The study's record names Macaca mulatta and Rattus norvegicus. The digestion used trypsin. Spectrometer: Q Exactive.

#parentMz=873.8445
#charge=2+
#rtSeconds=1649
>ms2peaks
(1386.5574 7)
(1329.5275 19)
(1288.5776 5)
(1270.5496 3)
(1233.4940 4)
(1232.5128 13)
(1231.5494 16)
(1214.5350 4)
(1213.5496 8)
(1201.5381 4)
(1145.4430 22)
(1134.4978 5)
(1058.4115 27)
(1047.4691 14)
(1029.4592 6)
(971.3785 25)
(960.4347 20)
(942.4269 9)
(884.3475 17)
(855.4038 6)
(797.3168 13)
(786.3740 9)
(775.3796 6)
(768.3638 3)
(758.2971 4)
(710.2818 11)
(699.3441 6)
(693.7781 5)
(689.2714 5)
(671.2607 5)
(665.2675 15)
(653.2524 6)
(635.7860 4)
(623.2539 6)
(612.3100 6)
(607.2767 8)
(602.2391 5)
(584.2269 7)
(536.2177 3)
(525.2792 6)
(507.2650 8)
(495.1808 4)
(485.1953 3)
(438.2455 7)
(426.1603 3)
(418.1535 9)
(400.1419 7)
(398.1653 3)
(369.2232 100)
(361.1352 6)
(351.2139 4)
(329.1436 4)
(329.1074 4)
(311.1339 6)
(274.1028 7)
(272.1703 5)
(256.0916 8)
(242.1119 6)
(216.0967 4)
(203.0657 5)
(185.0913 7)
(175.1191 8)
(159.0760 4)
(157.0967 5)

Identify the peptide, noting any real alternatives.
ASDSGPSSSSSSSSS[Phospho]PPR
Confidence in the match: 0.99

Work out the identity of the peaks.
| m/z | ion |
|---|---|
| 157.0967 | int. PS-CO |
| 159.0760 | b2+ |
| 175.1191 | y1+ |
| 185.0913 | int. PS |
| 203.0657 | int. SD |
| 242.1119 | int. SGP |
| 256.0916 | b3-H2O+ |
| 272.1703 | y2+ |
| 274.1028 | b3+ |
| 329.1436 | int. SGPS |
| 351.2139 | y3-H2O+ |
| 361.1352 | b4+ |
| 369.2232 | y3+ |
| 400.1419 | b5-H2O+ |
| 418.1535 | b5+ |
| 438.2455 | y4-H3PO4+ |
| 525.2792 | y5-H3PO4+ |
| 536.2177 | y4+ |
| 584.2269 | b7-H2O+ |
| 602.2391 | b7+ |
| 612.3100 | y6-H3PO4+ |
| 623.2539 | y5+ |
| 665.2675 | y13++ |
| 671.2607 | b8-H2O+ |
| 689.2714 | b8+ |
| 693.7781 | y14++ |
| 699.3441 | y7-H3PO4+ |
| 710.2818 | y6+ |
| 758.2971 | b9-H2O+ |
| 786.3740 | y8-H3PO4+ |
| 797.3168 | y7+ |
| 884.3475 | y8+ |
| 960.4347 | y10-H3PO4+ |
| 971.3785 | y9+ |
| 1047.4691 | y11-H3PO4+ |
| 1058.4115 | y10+ |
| 1134.4978 | y12-H3PO4+ |
| 1145.4430 | y11+ |
| 1231.5494 | y13-H3PO4+ |
| 1288.5776 | y14-H3PO4+ |
| 1329.5275 | y13+ |
| 1386.5574 | y14+ |

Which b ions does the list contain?
b2, b3, b4, b5, b7 and b8.